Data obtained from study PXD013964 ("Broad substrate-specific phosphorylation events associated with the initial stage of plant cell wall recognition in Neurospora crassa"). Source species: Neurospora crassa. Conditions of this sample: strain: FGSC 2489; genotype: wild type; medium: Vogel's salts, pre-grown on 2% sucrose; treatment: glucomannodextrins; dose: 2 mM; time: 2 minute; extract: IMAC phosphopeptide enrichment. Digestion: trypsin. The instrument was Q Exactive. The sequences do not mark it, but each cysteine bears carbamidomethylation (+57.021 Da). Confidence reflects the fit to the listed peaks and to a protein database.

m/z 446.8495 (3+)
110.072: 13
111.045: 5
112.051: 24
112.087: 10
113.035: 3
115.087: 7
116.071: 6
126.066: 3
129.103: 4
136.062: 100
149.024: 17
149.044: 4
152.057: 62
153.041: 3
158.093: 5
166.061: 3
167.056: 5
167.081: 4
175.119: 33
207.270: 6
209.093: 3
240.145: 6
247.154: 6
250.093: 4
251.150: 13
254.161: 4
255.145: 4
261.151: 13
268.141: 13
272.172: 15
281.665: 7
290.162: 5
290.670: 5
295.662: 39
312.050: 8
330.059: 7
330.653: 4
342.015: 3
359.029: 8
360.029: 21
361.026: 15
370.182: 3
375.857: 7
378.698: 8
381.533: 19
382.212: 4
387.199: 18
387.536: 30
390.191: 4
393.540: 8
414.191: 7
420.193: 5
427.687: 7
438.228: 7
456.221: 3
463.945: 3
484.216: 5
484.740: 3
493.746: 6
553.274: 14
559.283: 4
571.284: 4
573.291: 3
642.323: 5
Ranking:
1. [-17.0265]-QRPRS[+79.9663]PS[+79.9663]PDR	95%
Mods: cyclisation to pyroglutamate on the N-terminus, phosphorylation on S5 and phosphorylation on S7
Chemical formula: C48H81N19O22P2
Theoretical neutral mass: 1337.5279 Da
Error: -0.9 ppm
Backbone bonds with an ion: 4 of 9
Order taken from the database: Q1-R2, P3-R4, S5-S7, P8-D9
Fragment matches: 295.662 b5-H3PO4++ | 175.119 y1 | 387.199 y3 | 553.274 y5-H3PO4 | 268.141 b2 | 261.151 b4++ | 112.087 imm R-NH3 | 414.191 precursor-H3PO4+++ | 427.687 b7-H3PO4++ | 240.145 a2 | 158.093 y1-NH3 | 456.221 y4-H3PO4